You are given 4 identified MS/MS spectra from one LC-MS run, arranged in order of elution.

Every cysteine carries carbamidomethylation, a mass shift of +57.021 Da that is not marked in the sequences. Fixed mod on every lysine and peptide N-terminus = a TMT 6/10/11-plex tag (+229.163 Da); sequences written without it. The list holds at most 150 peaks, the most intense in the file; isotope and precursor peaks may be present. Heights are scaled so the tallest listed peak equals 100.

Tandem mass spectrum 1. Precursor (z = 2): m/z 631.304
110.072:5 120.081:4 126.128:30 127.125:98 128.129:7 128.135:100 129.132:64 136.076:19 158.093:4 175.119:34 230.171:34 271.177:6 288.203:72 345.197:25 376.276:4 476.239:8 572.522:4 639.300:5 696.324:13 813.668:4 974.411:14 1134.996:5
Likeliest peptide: DMYGYDIR (0.99)
Elemental formula: C53[13C]4H85N12[15N]O17S
Ion assignments: 126.128 tag reporter; 127.125 tag reporter; 128.129 tag reporter; 128.135 tag reporter; 129.132 tag reporter; 136.076 immonium Y; 158.093 y1-NH3; 175.119 y1; 230.171 intact tag; 271.177 y2-NH3; 288.203 y2; 345.197 b1; 476.239 b2; 639.300 b3; 696.324 b4; 974.411 b6

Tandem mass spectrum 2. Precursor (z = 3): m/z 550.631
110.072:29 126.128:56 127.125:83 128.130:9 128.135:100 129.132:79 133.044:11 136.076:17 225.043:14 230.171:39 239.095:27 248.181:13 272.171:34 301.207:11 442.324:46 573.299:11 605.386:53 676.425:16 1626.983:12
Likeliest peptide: VLYACQLTAEPR (0.90)
Elemental formula: C70[13C]4H121N18[15N]O21S
Ion assignments: 126.128 tag reporter; 127.125 tag reporter; 128.130 tag reporter; 128.135 tag reporter; 129.132 tag reporter; 133.044 immonium C(cam); 136.076 immonium Y; 230.171 intact tag; 272.171 y2; 442.324 b2; 573.299 y5; 605.386 b3; 676.425 b4

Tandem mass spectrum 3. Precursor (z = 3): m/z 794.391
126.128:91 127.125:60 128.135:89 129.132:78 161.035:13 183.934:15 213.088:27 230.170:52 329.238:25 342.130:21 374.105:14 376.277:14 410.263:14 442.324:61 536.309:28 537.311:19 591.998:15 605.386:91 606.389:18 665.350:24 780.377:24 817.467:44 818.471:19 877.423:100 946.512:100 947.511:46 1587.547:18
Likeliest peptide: VLYPDEIACVDPDECK (0.99)
Elemental formula: C98[13C]8H167N21[15N]2O34S2
Ion assignments: 126.128 tag reporter; 127.125 tag reporter; 128.135 tag reporter; 129.132 tag reporter; 213.088 int PD; 230.170 intact tag; 329.238 b1; 342.130 int PDE; 376.277 y1; 442.324 b2; 536.309 y2; 537.311 y2 isotope; 605.386 b3; 606.389 b3 isotope; 665.350 y3; 780.377 y4; 817.467 b5; 818.471 b5 isotope; 877.423 y5; 946.512 b6; 947.511 b6 isotope

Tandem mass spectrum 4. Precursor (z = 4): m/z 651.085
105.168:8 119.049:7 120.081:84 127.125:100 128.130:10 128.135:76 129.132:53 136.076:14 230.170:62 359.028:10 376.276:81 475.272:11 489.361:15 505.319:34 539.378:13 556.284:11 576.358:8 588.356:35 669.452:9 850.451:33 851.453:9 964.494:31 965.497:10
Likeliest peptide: SGTIFDNFLITDDVEEAEK (0.90)
Elemental formula: C110[13C]8H183N23[15N]2O40
Ion assignments: 120.081 immonium F; 127.125 tag reporter; 128.130 tag reporter; 128.135 tag reporter; 129.132 tag reporter; 230.170 intact tag; 376.276 y1; 475.272 b3; 505.319 y2; 576.358 y3; 588.356 b4; 850.451 b6; 851.453 b6 isotope; 964.494 b7; 965.497 b7 isotope

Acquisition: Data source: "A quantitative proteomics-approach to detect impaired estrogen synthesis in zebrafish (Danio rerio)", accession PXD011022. The sample analysed here came from Danio rerio. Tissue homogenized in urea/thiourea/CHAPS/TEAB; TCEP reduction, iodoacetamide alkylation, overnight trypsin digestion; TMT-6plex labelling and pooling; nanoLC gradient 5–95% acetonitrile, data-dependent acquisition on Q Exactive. Recorded for this sample: material: liver; time: 21 days exposure. The digest was prepared with trypsin. Recorded on Q Exactive.